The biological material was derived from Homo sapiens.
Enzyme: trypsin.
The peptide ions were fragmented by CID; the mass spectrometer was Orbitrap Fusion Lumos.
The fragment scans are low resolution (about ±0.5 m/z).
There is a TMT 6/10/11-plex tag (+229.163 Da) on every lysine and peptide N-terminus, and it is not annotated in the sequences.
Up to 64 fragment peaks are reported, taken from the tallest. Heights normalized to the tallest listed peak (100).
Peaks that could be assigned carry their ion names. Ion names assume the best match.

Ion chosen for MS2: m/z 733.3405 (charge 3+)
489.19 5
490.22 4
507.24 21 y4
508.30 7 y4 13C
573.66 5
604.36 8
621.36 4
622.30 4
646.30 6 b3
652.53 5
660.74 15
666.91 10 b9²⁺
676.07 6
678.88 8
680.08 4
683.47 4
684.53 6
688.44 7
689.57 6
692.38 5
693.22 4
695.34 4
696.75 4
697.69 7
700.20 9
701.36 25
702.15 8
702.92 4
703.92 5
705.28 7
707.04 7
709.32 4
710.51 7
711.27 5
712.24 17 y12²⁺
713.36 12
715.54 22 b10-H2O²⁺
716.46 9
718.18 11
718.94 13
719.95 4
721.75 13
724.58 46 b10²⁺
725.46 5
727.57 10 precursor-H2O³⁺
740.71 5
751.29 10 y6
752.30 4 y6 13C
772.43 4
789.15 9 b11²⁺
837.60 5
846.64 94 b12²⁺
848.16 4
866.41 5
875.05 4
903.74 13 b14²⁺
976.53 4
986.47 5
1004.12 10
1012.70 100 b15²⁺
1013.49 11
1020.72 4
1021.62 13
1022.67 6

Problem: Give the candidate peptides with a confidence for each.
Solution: IFREEQNGEDEDGGW(+31.99)R, probability 85%